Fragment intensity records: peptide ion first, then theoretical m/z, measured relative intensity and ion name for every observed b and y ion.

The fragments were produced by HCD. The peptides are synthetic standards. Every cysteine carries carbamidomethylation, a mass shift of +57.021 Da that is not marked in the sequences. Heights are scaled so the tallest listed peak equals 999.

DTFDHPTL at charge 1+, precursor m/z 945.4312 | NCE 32
830.40(90) (y7+)
814.34(120) (b7+)
713.29(110) (b6+)
616.24(999) (b5+)
479.18(130) (b4+)
467.26(170) (y4+)
364.15(70) (b3+)
330.20(380) (y3+)
233.15(80) (y2+)
217.08(120) (b2+)

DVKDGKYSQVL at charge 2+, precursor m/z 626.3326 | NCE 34
1120.56(100) (b10+)
1037.56(639) (y9+)
1021.49(490) (b9+)
909.47(809) (y8+)
893.44(140) (b8+)
806.40(270) (b7+)
794.44(410) (y7+)
737.42(60) (y6+)
643.34(260) (b6+)
609.32(80) (y5+)
568.82(320) (y10++)
560.79(220) (b10++)
519.28(999) (y9++)
515.25(140) (b5+)
511.25(400) (b9++)
458.22(380) (b4+)
447.22(90) (b8++)
403.71(80) (b7++)
343.20(170) (b3+)
231.17(669) (y2+)
215.10(609) (b2+)
132.10(480) (y1+)

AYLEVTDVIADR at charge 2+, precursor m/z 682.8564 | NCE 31
1130.61(380) (y10+)
1017.52(759) (y9+)
888.48(769) (y8+)
789.41(999) (y7+)
688.36(330) (y6+)
576.30(40) (b5+)
573.34(290) (y5+)
477.23(130) (b4+)
474.27(170) (y4+)
361.18(150) (y3+)
348.19(240) (b3+)
290.15(60) (y2+)
235.11(899) (b2+)
175.12(410) (y1+)

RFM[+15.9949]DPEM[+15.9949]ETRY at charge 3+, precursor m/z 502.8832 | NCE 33
941.40(20) (y7+)
844.35(50) (y6+)
792.33(170) (b6+)
715.31(300) (y5+)
663.29(150) (b5+)
568.27(350) (y4+)
566.24(999) (b4+)
471.21(60) (y7++)
470.19(10) (b7++)
451.21(140) (b3+)
439.23(270) (y3+)
358.16(20) (y5++)
338.18(40) (y2+)
332.15(30) (b5++)
304.18(90) (b2+)
283.62(70) (b4++)
226.11(110) (b3++)
182.08(220) (y1+)

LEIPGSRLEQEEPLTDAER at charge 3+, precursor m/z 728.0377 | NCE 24
1381.70(20) (b12+)
1035.01(20) (y18++)
970.49(140) (y17++)
930.45(10) (y8+)
913.95(999) (y16++)
865.42(30) (y15++)
801.41(120) (y7+)
691.35(20) (b12++)
591.27(20) (y5+)
401.21(70) (y7++)
375.20(10) (y3+)
356.22(90) (b3+)
243.13(410) (b2+)

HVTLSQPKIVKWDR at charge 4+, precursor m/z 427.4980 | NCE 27
1041.62(22) (y8+)
944.57(22) (y7+)
816.47(123) (y6+)
735.92(90) (y12++)
703.39(90) (y5+)
685.40(112) (y11++)
666.36(123) (b6+)
628.86(326) (y10++)
616.38(45) (b11++)
604.32(135) (y4+)
585.34(34) (y9++)
552.33(123) (b10++)
538.30(168) (b5+)
523.98(79) (y13+++)
521.31(999) (y8++)
502.80(123) (b9++)
490.95(168) (y12+++)
476.23(573) (y3+)
473.28(101) (b12+++)
472.79(101) (y7++)
457.27(56) (y11+++)
451.27(213) (b4+)
446.26(45) (b8++)
419.58(45) (y10+++)
408.74(34) (y6++)
347.88(314) (y8+++)
338.18(191) (b3+)
302.66(45) (y4++)
290.15(157) (y2+)
269.65(34) (b5++)
238.62(56) (y3++)
237.13(303) (b2+)
175.12(225) (y1+)

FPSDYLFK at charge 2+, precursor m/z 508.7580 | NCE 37
869.44(280) (y7+)
772.39(999) (y6+)
723.33(60) (b6+)
685.36(190) (y5+)
610.25(50) (b5+)
570.33(310) (y4+)
447.19(50) (b4+)
435.22(280) (y7++)
407.27(250) (y3+)
294.18(829) (y2+)
245.13(100) (b2+)
147.11(450) (y1+)

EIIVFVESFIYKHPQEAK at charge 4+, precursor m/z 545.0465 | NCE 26
1000.52(30) (y8+)
911.48(50) (y15++)
861.95(529) (y14++)
788.41(589) (y13++)
738.88(689) (y12++)
709.36(60) (y6+)
674.36(280) (y11++)
645.68(110) (y16+++)
630.84(70) (y10++)
607.99(470) (y15+++)
574.97(999) (y14+++)
572.30(90) (y5+)
557.31(80) (y9++)
525.94(240) (y13+++)
500.76(50) (y8++)
492.92(50) (y12+++)
475.25(20) (y4+)
455.29(20) (b4+)
449.91(40) (y11+++)
356.22(30) (b3+)
286.66(40) (y5++)
243.13(110) (b2+)
218.15(80) (y2+)
147.11(30) (y1+)

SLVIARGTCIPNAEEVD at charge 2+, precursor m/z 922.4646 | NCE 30
1611.82(40) (b15+)
1544.74(20) (y14+)
1482.77(90) (b14+)
1431.65(20) (y13+)
1360.62(20) (y12+)
1353.73(70) (b13+)
1282.69(90) (b12+)
1071.60(999) (b10+)
958.51(170) (b9+)
886.42(20) (y8+)
806.41(10) (b15++)
798.48(60) (b8+)
773.33(260) (y7+)
741.89(20) (b14++)
677.37(140) (b13++)
641.85(20) (b12++)
640.41(70) (b6+)
584.83(20) (b11++)
536.30(10) (b10++)
491.20(10) (y4+)
479.76(20) (b9++)
413.28(20) (b4+)
362.16(20) (y3+)
300.19(100) (b3+)
233.11(90) (y2+)
201.12(140) (b2+)
134.04(60) (y1+)

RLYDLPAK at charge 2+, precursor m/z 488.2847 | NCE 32
829.46(240) (b7+)
819.46(20) (y7+)
758.42(20) (b6+)
661.37(819) (b5+)
548.28(999) (b4+)
433.26(30) (b3+)
428.29(170) (y4+)
315.20(280) (y3+)
270.19(20) (b2+)
218.15(60) (y2+)
147.11(280) (y1+)

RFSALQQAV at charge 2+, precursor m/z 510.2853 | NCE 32
902.48(130) (b8+)
831.45(460) (b7+)
703.39(859) (b6+)
575.33(999) (b5+)
462.25(569) (b4+)
451.75(110) (b8++)
416.23(110) (b7++)
391.21(20) (b3+)
352.20(220) (b6++)
317.18(40) (y3+)
304.18(10) (b2+)
288.17(130) (b5++)
189.12(220) (y2+)
118.09(200) (y1+)

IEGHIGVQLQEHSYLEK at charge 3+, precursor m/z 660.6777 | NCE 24
1146.58(164) (y9+)
1033.49(164) (y8+)
933.97(279) (y16++)
917.46(541) (b16++)
905.44(229) (y7+)
869.45(933) (y15++)
852.94(246) (b15++)
840.94(180) (y14++)
834.45(164) (b8+)
796.40(180) (b14++)
776.39(197) (y6+)
772.41(655) (y13++)
715.87(999) (y12++)
687.36(147) (y11++)
671.35(164) (b12++)
639.33(197) (y5+)
573.79(115) (y9++)
550.30(426) (b5+)
538.30(115) (b10++)
474.27(115) (b9++)
437.21(344) (b4+)
388.70(98) (y6++)
300.16(98) (b3+)
243.13(393) (b2+)
147.11(295) (y1+)

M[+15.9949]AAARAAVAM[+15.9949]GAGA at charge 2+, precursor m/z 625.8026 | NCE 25
1104.53(30) (b12+)
1033.49(60) (b11+)
976.47(140) (b10+)
961.49(40) (y11+)
890.45(30) (y10+)
829.43(230) (b9+)
758.40(10) (b8+)
659.33(40) (b7+)
592.28(20) (y7+)
588.29(30) (b6+)
581.28(190) (b13++)
552.77(230) (b12++)
517.26(999) (b5+)
488.74(280) (b10++)
422.17(120) (y5+)
415.22(30) (b9++)
361.15(20) (b4+)
290.12(50) (b3+)
275.14(80) (y4+)
219.08(10) (b2+)
218.11(40) (y3+)
147.08(80) (y2+)